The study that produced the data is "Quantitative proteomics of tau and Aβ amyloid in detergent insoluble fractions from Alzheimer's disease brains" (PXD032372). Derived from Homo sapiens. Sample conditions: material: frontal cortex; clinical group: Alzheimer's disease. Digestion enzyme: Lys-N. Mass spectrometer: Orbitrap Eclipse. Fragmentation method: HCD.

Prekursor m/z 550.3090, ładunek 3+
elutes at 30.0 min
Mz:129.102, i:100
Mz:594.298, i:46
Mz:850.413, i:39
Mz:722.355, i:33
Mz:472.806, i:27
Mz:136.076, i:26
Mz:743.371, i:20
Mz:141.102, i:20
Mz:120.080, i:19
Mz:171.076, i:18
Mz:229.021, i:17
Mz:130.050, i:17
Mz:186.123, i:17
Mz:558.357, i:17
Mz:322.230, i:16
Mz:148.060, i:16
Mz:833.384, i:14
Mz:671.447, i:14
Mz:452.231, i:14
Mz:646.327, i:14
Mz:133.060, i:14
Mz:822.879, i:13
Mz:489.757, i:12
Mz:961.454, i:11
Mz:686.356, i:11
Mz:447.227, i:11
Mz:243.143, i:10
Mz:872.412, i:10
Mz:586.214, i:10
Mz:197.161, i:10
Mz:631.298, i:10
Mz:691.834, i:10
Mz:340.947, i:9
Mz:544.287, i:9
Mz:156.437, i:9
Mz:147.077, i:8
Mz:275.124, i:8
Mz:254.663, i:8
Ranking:
- KKSTILQQQFNRTG (prob. 0.99)
Modifications: none | Formula: C71H121N23O22 | Error: -0.3 ppm | Intensity explained: 44% | Bond coverage: 7 of 13 | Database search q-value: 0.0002 | From protein: Talin-2 (TLN2, Q9Y4G6) | Position in protein: 430-443 | Organism: Homo sapiens | Order not fixed by the main ion series: S3-I5, N11-G14
Fragment assignments: 447.23 [y4+], 594.30 [y5+ +F], 722.36 [y6+ +Q], 850.41 [y7+ +Q], 129.10 [b2++ +KK], 558.36 [b5+ +STI], 671.45 [b6+ +L], 833.38 [y7-NH3+], 961.45 [y8-NH3+], 120.08 [imm(F)]